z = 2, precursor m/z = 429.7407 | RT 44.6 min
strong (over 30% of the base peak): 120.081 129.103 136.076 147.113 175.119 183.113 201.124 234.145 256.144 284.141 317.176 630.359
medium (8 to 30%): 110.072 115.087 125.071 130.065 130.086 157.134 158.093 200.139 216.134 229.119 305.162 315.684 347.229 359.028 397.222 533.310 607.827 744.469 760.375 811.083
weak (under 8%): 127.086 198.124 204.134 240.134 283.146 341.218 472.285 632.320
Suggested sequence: LDPWLSK
Certainty: 99%
Also possible: none
Monoisotopic mass: 857.4647 Da
Neutral mass: 857.467 Da
Stretches of unproven order: L1-D2
Labelled peaks:
- y1-H2O, 129.103
- y2, 234.145
- y5, 630.359
- a2, 201.124
- y1, 147.113
- y1-NH3, 130.086
- y3, 347.229
- b2, 229.119
- int PWL, 397.222
- y5++, 315.684
- y4, 533.310
- y2-H2O, 216.134

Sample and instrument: Experimental condition: material: cell pellet. Proteolysis: trypsin. Acquisition instrument: Q Exactive.